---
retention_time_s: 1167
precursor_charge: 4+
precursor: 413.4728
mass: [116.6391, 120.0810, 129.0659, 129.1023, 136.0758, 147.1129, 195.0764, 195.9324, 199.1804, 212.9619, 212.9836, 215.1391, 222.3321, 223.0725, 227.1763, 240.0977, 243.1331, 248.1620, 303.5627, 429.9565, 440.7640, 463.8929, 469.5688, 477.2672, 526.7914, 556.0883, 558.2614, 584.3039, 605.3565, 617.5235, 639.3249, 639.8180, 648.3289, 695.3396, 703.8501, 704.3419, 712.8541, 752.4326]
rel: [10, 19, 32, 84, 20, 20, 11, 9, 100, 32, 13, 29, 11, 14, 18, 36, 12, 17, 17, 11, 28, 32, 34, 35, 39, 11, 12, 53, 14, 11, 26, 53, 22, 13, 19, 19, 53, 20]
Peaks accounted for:
120.08: immonium F
129.10: y1-H2O
147.11: y1
199.18: a2
215.14: IE-CO internal
227.18: b2
243.13: IE internal
248.16: y2
440.76: y7(2+)
477.27: y4
526.79: y9(2+)
584.30: y10(2+)
605.36: y5
639.32: y11-H2O(2+)
639.82: y11-NH3(2+)
648.33: y11(2+)
703.85: y12-H2O(2+)
704.34: y12-NH3(2+)
712.85: y12(2+)
752.43: y6
Leading candidate: IIEQDGDKFKTQTK (secure, 99%)
Molecular formula: C72H119N19O25; Precursor mass error: -0.2 ppm; Matched intensity: 67%; Bond coverage: 10 of 13; Protein's organism: Bos taurus; Order not fixed by the main ion series: G6-D7, T11-Q12

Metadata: This one is from Bos taurus. Sample details: strain: German Holstein; material: kidney cortex and medulla; medium: total mixed ration, 15% crude protein. The protease used was trypsin. The mass spectrometer was Q Exactive HF.